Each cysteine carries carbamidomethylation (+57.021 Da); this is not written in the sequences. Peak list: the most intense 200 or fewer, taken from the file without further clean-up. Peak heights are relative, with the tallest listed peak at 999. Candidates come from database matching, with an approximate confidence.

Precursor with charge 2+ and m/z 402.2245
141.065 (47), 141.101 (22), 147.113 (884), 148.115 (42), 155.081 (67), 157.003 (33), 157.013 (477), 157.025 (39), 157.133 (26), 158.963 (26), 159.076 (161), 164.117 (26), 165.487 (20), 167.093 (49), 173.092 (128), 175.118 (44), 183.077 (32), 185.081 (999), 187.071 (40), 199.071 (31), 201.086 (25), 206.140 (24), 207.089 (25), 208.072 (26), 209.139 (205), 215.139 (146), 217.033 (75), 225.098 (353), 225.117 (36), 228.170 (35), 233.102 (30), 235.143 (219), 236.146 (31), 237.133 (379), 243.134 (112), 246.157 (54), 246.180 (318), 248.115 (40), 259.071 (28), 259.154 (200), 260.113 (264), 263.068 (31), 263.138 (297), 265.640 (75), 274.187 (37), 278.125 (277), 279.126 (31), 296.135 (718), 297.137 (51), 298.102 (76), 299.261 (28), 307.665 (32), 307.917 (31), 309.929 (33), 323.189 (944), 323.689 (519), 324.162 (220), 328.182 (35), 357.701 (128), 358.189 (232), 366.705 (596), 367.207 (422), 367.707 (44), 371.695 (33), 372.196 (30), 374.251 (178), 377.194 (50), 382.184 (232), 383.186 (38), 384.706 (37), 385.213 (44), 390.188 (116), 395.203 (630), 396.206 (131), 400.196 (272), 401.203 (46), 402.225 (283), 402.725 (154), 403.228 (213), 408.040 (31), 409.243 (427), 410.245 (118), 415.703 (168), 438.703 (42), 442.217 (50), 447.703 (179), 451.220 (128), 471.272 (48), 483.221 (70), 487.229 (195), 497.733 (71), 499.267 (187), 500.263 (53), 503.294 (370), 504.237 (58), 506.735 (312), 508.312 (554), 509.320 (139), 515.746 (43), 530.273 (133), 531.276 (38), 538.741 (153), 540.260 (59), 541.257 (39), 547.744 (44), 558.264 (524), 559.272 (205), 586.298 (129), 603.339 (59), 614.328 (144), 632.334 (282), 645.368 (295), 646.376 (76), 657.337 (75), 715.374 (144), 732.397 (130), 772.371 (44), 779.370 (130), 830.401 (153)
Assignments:
- y(1) +K, 147.113
- y(2) +V, 246.180
- y(3) +Y, 409.243
- y(4) +V, 508.312
- y(5) +H, 645.368
- y(5)++, 323.189
- y(6) +S, 732.397
- y(6)++, 366.705
- b(2) +AS, 159.076
- b(3) +H, 296.135
- b(4) +V, 395.203
- b(5) +Y, 558.264
- b(6) +V, 657.337
- y(2)-H2O, 228.170
- y(6)-NH3, 715.374
- y(6)-H2O++, 357.701
- y(6)-NH3++, 358.189
- b(2)-H2O, 141.065
- b(3)-H2O, 278.125
- b(4)-H2O, 377.194
- b(5)-H2O, 540.260
- a(4), 367.207
- a(5), 530.273
- precursor++, 402.225
- internal SH-H2O, 207.089
- internal HV-CO, 209.139
- internal SH, 225.098
- internal VY-CO, 235.143
- internal HV, 237.133
- internal VY, 263.138
- internal HVY, 400.196
- internal SHVY, 487.229
- internal HVYV, 499.267
- y(1) isotope, 148.115
- internal VY-CO isotope, 236.146
- b(3)-H2O isotope, 279.126
- b(3) isotope, 297.137
- y(5)++ isotope, 323.689
- b(4) isotope, 396.206
- internal HVY isotope, 401.203
- precursor++ isotope, 402.725
- y(3) isotope, 410.245
- y(4) isotope, 509.320
- a(5) isotope, 531.276
- b(5) isotope, 559.272
- y(5) isotope, 646.376
Interpretation: ASHVYVK [99%]
Elemental formula: C37H58N10O10
Calculated monoisotopic mass: 802.4337 Da
Mass error: +0.9 ppm
Intensity explained: 61%
Bond coverage: 6 of 6
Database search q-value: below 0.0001
Protein match: Bifunctional protein FolD (folD, Q6MI74)
Position in protein: 45-51
Protein's organism: Bdellovibrio bacteriovorus
Precursor neutral mass: 802.434 Da
Another precursor seems to contribute: IEADM[+15.9949]EEARK, charge 3, m/z 403.19; its peaks: b(2) 243.134, y(3) 374.251, y(4) 503.294, y(5) 632.334, y(6) 779.370

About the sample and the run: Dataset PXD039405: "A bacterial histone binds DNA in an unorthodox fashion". Digestion was done with trypsin. Fragmentation = HCD.